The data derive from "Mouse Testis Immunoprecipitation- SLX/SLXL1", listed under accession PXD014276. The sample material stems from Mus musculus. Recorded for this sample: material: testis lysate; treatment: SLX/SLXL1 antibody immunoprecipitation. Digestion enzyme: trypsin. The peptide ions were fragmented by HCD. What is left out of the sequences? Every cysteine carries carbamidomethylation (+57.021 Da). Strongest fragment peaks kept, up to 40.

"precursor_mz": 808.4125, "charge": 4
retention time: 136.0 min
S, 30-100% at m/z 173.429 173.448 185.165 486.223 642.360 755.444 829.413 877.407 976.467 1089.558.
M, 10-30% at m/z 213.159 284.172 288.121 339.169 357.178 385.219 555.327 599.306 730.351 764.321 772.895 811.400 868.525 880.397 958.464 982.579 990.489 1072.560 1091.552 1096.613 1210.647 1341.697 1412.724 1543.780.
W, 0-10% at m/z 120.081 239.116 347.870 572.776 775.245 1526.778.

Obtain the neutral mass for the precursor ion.
Result 3229.621 Da; calc: (m/z − 1.00728) × 4.

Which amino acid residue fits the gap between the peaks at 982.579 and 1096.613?
The spacing of 114.034 matches asparagine (N), whose residue mass is 114.043.

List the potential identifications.
VLCAFHTFIPTSAEIMAMNNNLLSGITHK (almost certain)

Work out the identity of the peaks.
| m/z | ion |
|---|---|
| 120.08 | imm. F |
| 185.17 | a2 |
| 213.16 | b2 |
| 239.12 | internal-HT |
| 284.17 | y2 |
| 288.12 | internal-SAE |
| 357.18 | internal-PTSA |
| 385.22 | y3 |
| 486.22 | internal-PTSAE |
| 555.33 | y5 |
| 599.31 | internal-PTSAEI |
| 642.36 | y6 |
| 755.44 | y7 |
| 811.40 | b7-H2O |
| 829.41 | b7 |
| 868.53 | y8 |
| 958.46 | b8-H2O |
| 976.47 | b8 |
| 982.58 | y9 |
| 1089.56 | b9 |
| 1096.61 | y10 |
| 1210.65 | y11 |
| 1341.70 | y12 |
| 1412.72 | y13 |
| 1543.78 | y14 |